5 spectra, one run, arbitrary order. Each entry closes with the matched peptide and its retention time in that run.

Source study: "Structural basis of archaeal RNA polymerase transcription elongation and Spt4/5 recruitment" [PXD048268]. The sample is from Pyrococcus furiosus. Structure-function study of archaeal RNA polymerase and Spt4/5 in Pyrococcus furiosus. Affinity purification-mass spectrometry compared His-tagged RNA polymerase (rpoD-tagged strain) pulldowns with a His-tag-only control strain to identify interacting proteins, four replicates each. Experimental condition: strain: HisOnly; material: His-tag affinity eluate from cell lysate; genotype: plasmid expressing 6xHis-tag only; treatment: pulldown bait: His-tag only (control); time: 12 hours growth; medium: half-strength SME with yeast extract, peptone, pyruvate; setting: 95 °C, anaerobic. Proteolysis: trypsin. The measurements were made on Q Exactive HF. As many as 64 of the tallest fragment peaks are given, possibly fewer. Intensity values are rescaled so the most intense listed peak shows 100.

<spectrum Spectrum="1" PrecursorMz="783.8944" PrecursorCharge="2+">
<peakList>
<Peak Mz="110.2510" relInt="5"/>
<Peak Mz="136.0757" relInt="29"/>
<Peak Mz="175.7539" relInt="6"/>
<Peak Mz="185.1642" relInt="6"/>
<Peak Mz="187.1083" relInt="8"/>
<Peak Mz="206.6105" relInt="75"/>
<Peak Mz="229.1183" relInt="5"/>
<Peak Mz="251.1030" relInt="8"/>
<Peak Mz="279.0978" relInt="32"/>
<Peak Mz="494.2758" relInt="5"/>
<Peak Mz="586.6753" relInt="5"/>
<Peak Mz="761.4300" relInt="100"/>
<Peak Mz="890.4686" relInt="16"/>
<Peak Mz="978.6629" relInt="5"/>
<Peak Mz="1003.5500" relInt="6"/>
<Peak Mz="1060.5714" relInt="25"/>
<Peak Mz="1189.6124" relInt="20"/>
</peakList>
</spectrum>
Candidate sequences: {"YDVEGLEPGLYVGR": "near certain, 99%"}
Interpreted peaks: 761.4300 [y7+]; 279.0978 [b2+]; 136.0757 [Y immonium]; 1060.5714 [y10+]; 1189.6124 [y11+]; 890.4686 [y8+]; 251.1030 [a2+]; 1003.5500 [y9+]; 229.1183 [internal VE]; 494.2758 [y4+]
Eluted at 39.2 min

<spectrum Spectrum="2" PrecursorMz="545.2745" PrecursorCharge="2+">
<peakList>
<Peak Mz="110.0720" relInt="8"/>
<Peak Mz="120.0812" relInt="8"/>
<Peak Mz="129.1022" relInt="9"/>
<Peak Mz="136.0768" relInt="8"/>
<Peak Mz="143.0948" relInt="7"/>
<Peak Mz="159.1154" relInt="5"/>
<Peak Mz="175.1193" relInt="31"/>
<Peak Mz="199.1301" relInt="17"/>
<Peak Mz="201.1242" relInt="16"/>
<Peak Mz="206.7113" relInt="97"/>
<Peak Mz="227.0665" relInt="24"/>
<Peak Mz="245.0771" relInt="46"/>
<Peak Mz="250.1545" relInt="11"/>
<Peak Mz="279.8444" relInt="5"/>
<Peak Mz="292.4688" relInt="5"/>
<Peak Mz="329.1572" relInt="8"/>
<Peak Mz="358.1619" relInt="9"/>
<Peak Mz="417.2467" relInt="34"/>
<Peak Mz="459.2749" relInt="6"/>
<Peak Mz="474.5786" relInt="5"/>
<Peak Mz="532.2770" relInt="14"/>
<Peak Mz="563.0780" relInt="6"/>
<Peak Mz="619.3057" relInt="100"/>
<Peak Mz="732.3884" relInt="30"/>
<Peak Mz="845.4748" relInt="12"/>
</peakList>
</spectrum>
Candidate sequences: {"EDLISDIER": "near certain, 99%"}
Interpreted peaks: 619.3057 [y5+]; 245.0771 [b2+]; 417.2467 [y3+]; 175.1193 [y1+]; 732.3884 [y6+]; 227.0665 [b2-H2O+]; 201.1242 [internal IS]; 532.2770 [y4+]; 845.4748 [y7+]; 358.1619 [b3+]
Eluted at 32.9 min

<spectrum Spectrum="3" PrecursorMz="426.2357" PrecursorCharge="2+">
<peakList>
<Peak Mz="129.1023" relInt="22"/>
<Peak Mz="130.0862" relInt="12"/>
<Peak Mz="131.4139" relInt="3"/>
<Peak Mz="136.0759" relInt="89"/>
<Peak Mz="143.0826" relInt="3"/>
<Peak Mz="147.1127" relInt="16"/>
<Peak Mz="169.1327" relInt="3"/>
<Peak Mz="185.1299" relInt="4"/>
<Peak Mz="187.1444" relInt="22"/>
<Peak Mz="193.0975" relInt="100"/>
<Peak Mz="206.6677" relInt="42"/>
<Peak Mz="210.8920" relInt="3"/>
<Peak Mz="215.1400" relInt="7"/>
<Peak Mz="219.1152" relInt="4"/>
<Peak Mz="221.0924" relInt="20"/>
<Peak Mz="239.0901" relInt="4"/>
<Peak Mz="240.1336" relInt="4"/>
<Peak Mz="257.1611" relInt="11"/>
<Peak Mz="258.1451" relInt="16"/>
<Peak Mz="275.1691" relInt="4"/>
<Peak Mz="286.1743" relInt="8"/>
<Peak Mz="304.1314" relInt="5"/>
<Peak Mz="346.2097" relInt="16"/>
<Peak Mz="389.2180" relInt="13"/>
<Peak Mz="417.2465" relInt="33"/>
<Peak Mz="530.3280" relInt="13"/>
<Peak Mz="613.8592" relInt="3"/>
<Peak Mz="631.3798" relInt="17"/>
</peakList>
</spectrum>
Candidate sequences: {"GYTLAAQK": "near certain, 99%"}
Interpreted peaks: 193.0975 [a2+]; 136.0759 [Y immonium]; 417.2465 [y4+]; 129.1023 [y1-H2O+]; 187.1444 [internal TL-CO]; 221.0924 [b2+]; 631.3798 [y6+]; 346.2097 [y3+]; 258.1451 [y2-NH3+]; 147.1127 [y1+]; 530.3280 [y5+]; 130.0862 [y1-NH3+]; 257.1611 [y2-H2O+]; 286.1743 [internal TLA]; 215.1400 [internal TL]; 304.1314 [b3-H2O+]; 185.1299 [internal LA]; 275.1691 [y2+]; 143.0826 [internal AA]
Eluted at 18.7 min

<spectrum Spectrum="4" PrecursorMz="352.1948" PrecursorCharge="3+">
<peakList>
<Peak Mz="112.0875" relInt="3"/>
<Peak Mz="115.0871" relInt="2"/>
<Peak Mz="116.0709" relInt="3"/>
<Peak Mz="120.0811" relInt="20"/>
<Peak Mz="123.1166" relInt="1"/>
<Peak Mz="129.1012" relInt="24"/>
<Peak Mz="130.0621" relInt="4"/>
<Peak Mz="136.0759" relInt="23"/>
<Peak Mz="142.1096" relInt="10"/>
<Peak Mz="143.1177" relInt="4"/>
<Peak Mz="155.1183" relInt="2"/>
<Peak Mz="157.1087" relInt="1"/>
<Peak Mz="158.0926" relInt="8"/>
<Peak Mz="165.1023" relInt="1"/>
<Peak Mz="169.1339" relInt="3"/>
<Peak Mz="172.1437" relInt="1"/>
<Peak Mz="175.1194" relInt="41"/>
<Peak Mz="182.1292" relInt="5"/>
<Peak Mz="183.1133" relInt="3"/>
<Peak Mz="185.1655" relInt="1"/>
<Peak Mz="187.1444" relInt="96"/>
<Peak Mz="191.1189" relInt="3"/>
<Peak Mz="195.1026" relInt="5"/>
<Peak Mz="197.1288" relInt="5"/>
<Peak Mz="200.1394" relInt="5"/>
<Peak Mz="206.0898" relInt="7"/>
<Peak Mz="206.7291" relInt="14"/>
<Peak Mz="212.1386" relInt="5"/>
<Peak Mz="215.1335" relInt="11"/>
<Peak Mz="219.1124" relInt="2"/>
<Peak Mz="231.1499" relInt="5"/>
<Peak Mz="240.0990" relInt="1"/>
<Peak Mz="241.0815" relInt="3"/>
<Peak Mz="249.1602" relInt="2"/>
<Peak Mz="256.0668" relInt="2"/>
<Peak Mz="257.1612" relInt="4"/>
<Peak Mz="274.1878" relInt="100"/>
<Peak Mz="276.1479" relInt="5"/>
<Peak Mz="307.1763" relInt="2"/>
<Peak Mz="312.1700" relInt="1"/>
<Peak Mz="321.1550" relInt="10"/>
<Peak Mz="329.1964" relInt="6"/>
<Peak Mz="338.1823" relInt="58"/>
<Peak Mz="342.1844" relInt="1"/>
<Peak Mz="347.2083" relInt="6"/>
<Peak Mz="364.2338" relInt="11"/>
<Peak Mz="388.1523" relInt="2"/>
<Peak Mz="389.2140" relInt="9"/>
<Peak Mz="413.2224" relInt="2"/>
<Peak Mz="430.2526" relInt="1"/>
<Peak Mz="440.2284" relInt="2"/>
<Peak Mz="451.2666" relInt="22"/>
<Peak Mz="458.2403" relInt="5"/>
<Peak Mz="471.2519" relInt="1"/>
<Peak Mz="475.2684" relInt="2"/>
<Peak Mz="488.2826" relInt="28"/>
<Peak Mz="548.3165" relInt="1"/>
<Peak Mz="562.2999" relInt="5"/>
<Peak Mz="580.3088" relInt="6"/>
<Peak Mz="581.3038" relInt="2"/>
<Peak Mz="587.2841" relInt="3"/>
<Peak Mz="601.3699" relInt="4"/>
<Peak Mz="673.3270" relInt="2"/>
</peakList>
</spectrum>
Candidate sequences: {"KAFQELYR": "near certain, 99%"}
Interpreted peaks: 338.1823 [y2+]; 175.1194 [y1+]; 136.0759 [Y immonium]; 451.2666 [y3+]; 120.0811 [F immonium]; 321.1550 [y2-NH3+]; 158.0926 [y1-NH3+]; 347.2083 [b3+]; 329.1964 [b3-H2O+]; 580.3088 [y4+]; 458.2403 [b4-NH3+]; 182.1292 [b2-H2O+]; 200.1394 [b2+]; 562.2999 [y4-H2O+]; 587.2841 [b5-NH3+]; 112.0875 [R-NH3 immonium]; 183.1133 [b2-NH3+]; 475.2684 [b4+]; 165.1023 [b3-H2O++]; 157.1087 [y1-H2O+]; 172.1437 [a2+]
Eluted at 22.4 min

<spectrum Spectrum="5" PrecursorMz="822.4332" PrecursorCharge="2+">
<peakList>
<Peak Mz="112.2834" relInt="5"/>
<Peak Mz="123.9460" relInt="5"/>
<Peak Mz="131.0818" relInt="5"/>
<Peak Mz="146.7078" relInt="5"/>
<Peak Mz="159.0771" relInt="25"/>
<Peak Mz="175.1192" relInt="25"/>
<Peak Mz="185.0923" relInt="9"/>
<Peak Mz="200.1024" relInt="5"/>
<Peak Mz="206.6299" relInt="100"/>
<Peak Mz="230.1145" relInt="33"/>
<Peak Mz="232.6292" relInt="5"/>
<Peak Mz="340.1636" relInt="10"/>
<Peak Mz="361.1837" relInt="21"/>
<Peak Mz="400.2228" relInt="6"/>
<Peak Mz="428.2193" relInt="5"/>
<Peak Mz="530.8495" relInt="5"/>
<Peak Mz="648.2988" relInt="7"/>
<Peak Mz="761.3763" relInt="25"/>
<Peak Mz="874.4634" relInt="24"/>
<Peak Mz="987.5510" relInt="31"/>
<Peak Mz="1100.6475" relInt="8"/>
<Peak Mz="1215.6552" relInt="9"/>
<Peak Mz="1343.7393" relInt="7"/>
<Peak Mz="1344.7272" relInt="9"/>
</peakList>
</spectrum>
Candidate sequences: {"SAAAGADLLIIATDADR": "near certain, 99%"}
Interpreted peaks: 230.1145 [b3+]; 987.5510 [y9+]; 159.0771 [b2+]; 175.1192 [y1+]; 761.3763 [y7+]; 874.4634 [y8+]; 361.1837 [y3+]; 340.1636 [b5-H2O+]; 1215.6552 [y11+]; 1100.6475 [y10+]; 648.2988 [y6+]; 1343.7393 [y13+]; 200.1024 [internal AAG]; 131.0818 [a2+]
Eluted at 43.5 min